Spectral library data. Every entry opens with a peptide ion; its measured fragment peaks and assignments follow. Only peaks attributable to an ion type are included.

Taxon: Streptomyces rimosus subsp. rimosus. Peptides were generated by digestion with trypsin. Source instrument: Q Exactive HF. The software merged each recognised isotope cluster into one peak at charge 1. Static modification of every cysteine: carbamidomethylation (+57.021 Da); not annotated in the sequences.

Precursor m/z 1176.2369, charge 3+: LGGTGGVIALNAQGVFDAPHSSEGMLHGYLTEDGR
```
285.1561		36 [internal-QGV]
311.1708		41 [b4-H2O]
327.2008		44 [internal-GGVI]
329.1837		34 [b4]
347.1660		62 [y3]
425.2131		118 [b6-H2O]
476.2100		33 [y4]
514.3009		178 [a7]
524.2852		322 [b7-H2O]
542.2963		152 [b7]
577.2548		83 [y5]
627.3802		51 [a8]
637.3695		108 [b8-H2O]
655.3832		60 [b8]
690.3339		66 [y6]
708.4062		130 [b9-H2O]
726.4163		99 [b9]
853.4020		55 [y7]
910.4259		394 [y8]
1047.4910		270 [y9]
1159.5332		58 [y21^2]
1160.5627		125 [y10]
1287.5995		96 [y24^2]
1348.6335		144 [y12]
1392.1241		35 [y26-H2O^2]
1427.6620		94 [y27-H2O^2]
1428.1460		43 [y27-NH3^2]
1484.7036		99 [y28-NH3^2]
1493.2251		142 [y28^2]
1553.7977		112 [b17-NH3]
1564.7006		105 [y14]
1599.7859		38 [y31^2]
1651.7529		104 [y15]
1763.8633		55 [prec^2]
1788.8011		159 [y16]
1885.8507		372 [y17]
1956.8878		434 [y18]
2071.9221		82 [y19]
2218.9961		304 [y20]
2375.0813		364 [y22]
2486.1099		234 [y23-NH3]
2503.1367		83 [y23]
2671.1873		97 [y25-NH3]
2688.2168		571 [y25]
2801.2959		609 [y26]
2872.3389		999 [y27]
2985.4023		529 [y28]
3141.5054		136 [y30]
3198.5176		97 [y31]
```
Match probability: 99%

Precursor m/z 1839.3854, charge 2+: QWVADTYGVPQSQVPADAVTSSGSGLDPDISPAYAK
```
286.1394		21 [internal-VAD]
287.1516		28 [a2]
297.1344		15 [b2-H2O]
313.1515		33 [internal-PQS]
315.1443		60 [b2]
332.1614		20 [internal-PAY]
381.2147		42 [y3]
397.1884		78 [b3-NH3]
403.2003		30 [internal-PAYA]
414.2151		73 [b3]
437.1682		23 [internal-DTYG]
441.2110		77 [internal-PQSQ]
452.2517		16 [y4]
454.2292		21 [internal-PADAV]
468.2242		44 [b4-NH3]
472.2228		23 [internal-WVAD]
485.2532		18 [b4]
540.2803		230 [internal-PQSQV]
549.3068		268 [y5]
582.2654		32 [b5-H2O]
583.2556		28 [b5-NH3]
636.3387		196 [y6]
683.3195		19 [b6-H2O]
684.3010		98 [b6-NH3]
749.4231		130 [y7]
893.4194		20 [a8]
903.4037		49 [b8-H2O]
904.3914		137 [b8-NH3]
921.4140		121 [b8]
943.4889		18 [y9-H2O]
961.5021		999 [y9]
992.4910		22 [a9]
1002.4662		168 [b9-H2O]
1020.4832		195 [b9]
1076.5283		120 [y10]
1246.6335		79 [y12]
1333.6583		42 [y13]
1390.6869		86 [y14]
1442.6801		17 [b13-H2O]
1477.7197		75 [y15]
1541.7419		45 [b14-H2O]
1559.7549		30 [b14]
1564.7531		116 [y16]
1665.8040		128 [y17]
1764.8651		52 [y18]
1835.9161		153 [y19]
1950.9235		25 [y20]
2119.0461		160 [y22]
2120.0320		277 [y22 isotope]
2218.0957		48 [y23]
2433.1860		62 [y25]
2640.2671		44 [y27-H2O]
```
Match probability: 99%

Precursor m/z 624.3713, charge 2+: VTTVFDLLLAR
```
120.0813		856 [imm(F)]
158.0924		67 [y1-NH3]
173.1289		545 [a2]
175.1195		368 [y1]
183.1135		255 [b2-H2O]
201.1239		319 [b2]
246.1566		70 [y2]
284.1609		442 [b3-H2O]
359.2426		85 [y3]
376.1850		75 [internal-FDL]
472.3260		100 [y4]
585.4098		322 [y5]
700.4360		240 [y6]
847.5046		999 [y7]
946.5753		294 [y8]
1047.6234		391 [y9]
```
Match probability: 99%

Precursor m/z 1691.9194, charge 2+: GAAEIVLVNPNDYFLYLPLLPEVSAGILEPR
```
272.1722		167 [y2]
314.1714		21 [internal-AEI]
327.1311		17 [internal-PND]
329.1464		49 [b4]
401.2148		18 [y3]
413.2405		11 [internal-AEIV]
414.2355		26 [a5]
424.2202		20 [b5-H2O]
442.2298		72 [b5]
455.2848		11 [internal-EIVL]
490.1941		16 [internal-PNDY]
513.3020		61 [a6]
523.2879		25 [b6-H2O]
541.3002		165 [b6]
626.3891		45 [a7]
637.2603		13 [internal-PNDYF]
654.3854		146 [b7]
684.4058		30 [y6]
725.4570		14 [a8]
753.4520		80 [b8]
755.4407		29 [y7]
842.4752		61 [y8]
867.4985		18 [b9]
941.5460		48 [y9]
1150.6234		15 [y11-NH3]
1167.6395		545 [y11]
1175.5990		10 [b12-H2O]
1280.7257		88 [y12]
1393.8131		25 [y13]
1490.8608		999 [y14]
1603.9452		268 [y15]
1767.0084		227 [y16]
1880.0966		132 [y17]
2190.2285		113 [y19]
2419.2747		41 [y21]
2516.3398		467 [y22]
2613.3533		70 [y23-NH3]
2630.3777		354 [y23]
2729.4429		90 [y24]
2842.5293		44 [y25]
```
Match probability: 99%

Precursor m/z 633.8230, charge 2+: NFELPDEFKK
```
88.0401		131 [imm(D)]
102.0557		514 [imm(E)]
120.0814		718 [imm(F)]
129.1028		707 [y1-H2O]
130.0869		218 [y1-NH3]
147.1133		409 [y1]
234.1244		974 [a2]
262.1195		623 [b2]
342.1302		259 [internal-PDE]
374.1346		93 [b3-NH3]
391.1627		615 [b3]
422.2791		122 [y3]
489.2018		287 [internal-PDEF]
551.3239		124 [y4]
617.2950		156 [internal-PDEFK]
745.3857		162 [y6-H2O]
763.4019		999 [y6]
858.4725		100 [y7-H2O]
876.4885		396 [y7]
987.5142		171 [y8-H2O]
1005.5283		394 [y8]
```
Match probability: 99%

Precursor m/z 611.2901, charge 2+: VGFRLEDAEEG
```
86.0973		572 [imm(L/I)]
88.0400		30 [imm(D)]
102.0557		913 [imm(E)]
112.0877		36 [imm(R-NH3)]
120.0812		122 [imm(F)]
129.1030		154 [a2]
157.0977		55 [b2]
187.0720		999 [y2-H2O]
205.0827		101 [y2]
316.1161		63 [y3-H2O]
460.2691		39 [b4]
702.3970		156 [b6]
817.4215		828 [b7]
860.4617		60 [a8]
888.4587		541 [b8]
989.5094		397 [a9]
1017.5022		808 [b9]
1047.4803		39 [y9-H2O]
1122.5095		35 [y10]
```
Match probability: 99%